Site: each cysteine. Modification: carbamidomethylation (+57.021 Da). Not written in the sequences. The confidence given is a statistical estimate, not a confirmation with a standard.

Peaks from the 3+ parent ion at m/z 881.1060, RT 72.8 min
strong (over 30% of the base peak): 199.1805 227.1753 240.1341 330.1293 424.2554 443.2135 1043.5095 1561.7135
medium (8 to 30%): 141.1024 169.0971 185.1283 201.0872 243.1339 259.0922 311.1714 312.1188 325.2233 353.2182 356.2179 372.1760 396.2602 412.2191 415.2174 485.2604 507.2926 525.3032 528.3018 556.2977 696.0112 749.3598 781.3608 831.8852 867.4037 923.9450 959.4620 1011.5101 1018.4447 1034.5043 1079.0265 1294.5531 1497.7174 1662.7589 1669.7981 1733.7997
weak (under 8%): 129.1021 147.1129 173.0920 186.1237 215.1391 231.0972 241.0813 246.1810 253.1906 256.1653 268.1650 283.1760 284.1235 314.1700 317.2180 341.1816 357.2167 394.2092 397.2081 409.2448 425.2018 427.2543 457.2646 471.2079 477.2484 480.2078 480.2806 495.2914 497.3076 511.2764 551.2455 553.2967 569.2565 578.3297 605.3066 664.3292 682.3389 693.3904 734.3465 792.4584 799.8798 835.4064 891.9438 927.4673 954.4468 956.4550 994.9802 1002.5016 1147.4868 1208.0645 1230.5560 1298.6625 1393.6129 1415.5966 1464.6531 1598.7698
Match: IIEEAPAAIATPAVFEHM[+15.9949]EQCAVK - firm
Elemental formula: C116H185N29O37S2
Calculated monoisotopic mass: 2640.2928 Da
Mass error: +1.3 ppm
Matched intensity: 83%
Bonds covered: 21 of 23
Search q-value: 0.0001
Protein: Acetyl-CoA carboxylase 1 (Acaca, Q5SWU9)
Organism: Mus musculus
Residues the ladder does not order: H17-M18
Fragment matches: 199.1805 [a2+], 1043.5095 [y19++], 227.1753 [b2+], 1561.7135 [y13+], 240.1341 [internal-APA], 330.1293 [internal-EEA], 443.2135 [internal-IEEA], 424.2554 [internal-PAAIA], 1497.7174 [y13-CH4SO+], 243.1339 [internal-IE], 353.2182 [internal-PAAI], 781.3608 [y13++], 485.2604 [b4+], 525.3032 [internal-PAAIAT], 356.2179 [b3+], 259.0922 [internal-EE], 169.0971 [internal-AP], 867.4037 [y15++], 1011.5101 [y19-CH4SO++], 372.1760 [internal-IEE], 923.9450 [y16++], 311.1714 [internal-APAA], 1662.7589 [y14+], 831.8852 [y14++], 312.1188 [internal-EEA-H2O], 1294.5531 [y10+], 1733.7997 [y15+], 959.4620 [y17++], 556.2977 [b5+], 749.3598 [y13-CH4SO++], 528.3018 [a5+], 1018.4447 [y8+], 141.1024 [internal-AP-CO], 1034.5043 [y19-H2O++], 201.0872 [internal-EA], 185.1283 [internal-AI], 1079.0265 [y20++], 1669.7981 [y15-CH4SO+], 241.0813 [internal-EE-H2O], 1147.4868 [y9+], 1598.7698 [y14-CH4SO+], 215.1391 [internal-IE-CO], 1230.5560 [y10-CH4SO+], 927.4673 [y17-CH4SO++], 147.1129 [y1+], 835.4064 [y15-CH4SO++], 891.9438 [y16-CH4SO++], 994.9802 [y18++], 477.2484 [y4+], 457.2646 [a4+], 605.3066 [y5+], 341.1816 [internal-ATPA], 246.1810 [y2+], 1208.0645 [y22++], 256.1653 [internal-AAI], 268.1650 [internal-PAV], 173.0920 [internal-AT], 1464.6531 [y12+], 799.8798 [y14-CH4SO++], 954.4468 [y8-CH4SO+], 1393.6129 [y11+], 129.1021 [y1-H2O+], 734.3465 [y6+], 231.0972 [internal-EE-CO], 317.2180 [y3+]

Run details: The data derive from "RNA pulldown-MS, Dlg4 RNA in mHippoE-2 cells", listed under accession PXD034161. The sample comes from Mus musculus. Experimental condition: strain: mHippoE-2; material: hippocampal cell line lysate; extract: RNA pulldown, streptavidin-agarose, biotin elution. Proteolysis: trypsin. Run on Q Exactive HF.